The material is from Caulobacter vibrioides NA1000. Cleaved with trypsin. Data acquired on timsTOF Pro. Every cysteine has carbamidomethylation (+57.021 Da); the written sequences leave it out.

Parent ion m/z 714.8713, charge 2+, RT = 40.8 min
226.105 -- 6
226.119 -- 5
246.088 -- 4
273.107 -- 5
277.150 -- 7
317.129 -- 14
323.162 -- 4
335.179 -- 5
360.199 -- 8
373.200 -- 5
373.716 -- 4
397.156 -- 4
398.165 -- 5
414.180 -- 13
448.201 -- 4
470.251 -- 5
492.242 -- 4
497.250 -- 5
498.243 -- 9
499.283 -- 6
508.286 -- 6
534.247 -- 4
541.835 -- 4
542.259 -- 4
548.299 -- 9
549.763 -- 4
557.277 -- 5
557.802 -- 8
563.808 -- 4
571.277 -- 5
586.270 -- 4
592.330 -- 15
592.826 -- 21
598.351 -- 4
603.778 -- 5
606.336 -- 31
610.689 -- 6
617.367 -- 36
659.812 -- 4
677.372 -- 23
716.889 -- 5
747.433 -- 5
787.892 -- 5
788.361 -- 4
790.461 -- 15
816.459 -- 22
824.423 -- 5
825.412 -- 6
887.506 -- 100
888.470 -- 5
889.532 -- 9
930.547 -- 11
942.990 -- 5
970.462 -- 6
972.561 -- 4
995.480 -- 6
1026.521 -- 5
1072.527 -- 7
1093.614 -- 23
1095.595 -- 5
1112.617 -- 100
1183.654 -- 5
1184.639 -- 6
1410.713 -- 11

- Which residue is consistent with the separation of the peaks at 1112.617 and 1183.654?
  Observed 71.037, residue mass 71.037, matched to alanine (A).

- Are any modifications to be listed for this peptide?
  Modifications to report: none.

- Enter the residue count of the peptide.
  Peptide length = 13 residues.

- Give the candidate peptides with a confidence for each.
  {"MNAPQPLAFVNAR": "99%"}

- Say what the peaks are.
  226.119 is int(PQ), 246.088 is b2, 317.129 is b3, 360.199 is y3, 397.156 is b4-NH3, 414.180 is b4, 508.286 is y9^2, 548.299 is y10-NH3^2, 592.330 is y11^2, 592.826 is y11^2 iso1, 606.336 is y5, 677.372 is y6, 790.461 is y7, 887.506 is y8, 1095.595 is y10-NH3, 1112.617 is y10, 1183.654 is y11

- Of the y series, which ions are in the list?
  y3, y5, y6, y7, y8, y9, y10 and y11.

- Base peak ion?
  It is y10 at m/z 1112.617: the last 10 residues (PQPLAFVNAR), charge 1+.